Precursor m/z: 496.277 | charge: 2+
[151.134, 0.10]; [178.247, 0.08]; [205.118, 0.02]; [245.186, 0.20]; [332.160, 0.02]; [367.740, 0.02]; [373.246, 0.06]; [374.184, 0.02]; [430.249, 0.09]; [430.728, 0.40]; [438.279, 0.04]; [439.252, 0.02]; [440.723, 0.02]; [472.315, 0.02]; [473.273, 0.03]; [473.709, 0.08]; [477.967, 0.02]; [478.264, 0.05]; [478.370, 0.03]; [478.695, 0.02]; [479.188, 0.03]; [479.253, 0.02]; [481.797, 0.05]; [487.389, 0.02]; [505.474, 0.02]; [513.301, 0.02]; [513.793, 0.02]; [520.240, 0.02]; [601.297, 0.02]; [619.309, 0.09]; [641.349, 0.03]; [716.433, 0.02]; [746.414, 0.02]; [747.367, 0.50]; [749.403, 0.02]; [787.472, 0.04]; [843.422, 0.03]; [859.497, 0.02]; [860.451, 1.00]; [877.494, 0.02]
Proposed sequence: YPASTVQIL - moderate; or GYADIVQLL - very weak
Neutral mass: 990.539 Da
Annotation for the leading candidate: 860.45 b8; 747.37 b7; 245.19 y2; 619.31 b6; 373.25 y3; 843.42 b8-NH3; 332.16 b3; 472.32 y4; 520.24 b5; 601.30 b6-H2O

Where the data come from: Sample from Homo sapiens. HLA class I immunoaffinity purification with pan-HLA antibody W6/32 from CD34-enriched progenitor cells; peptides separated on 25 cm PepMap nano-LC column, 90 min gradient, Orbitrap Fusion Lumos, data-dependent top-speed CID, m/z 400–650. Conditions of this sample: material: CD34-enriched hematopoietic progenitor cells from mobilized blood; clinical group: benign (no hematological malignancy); extract: HLA class I peptides (W6/32 immunoaffinity); method: nano-LC-MS/MS, Orbitrap Fusion Lumos, CID, positive. The peptides were not produced by a protease digestion step. Method used for fragmentation: CID.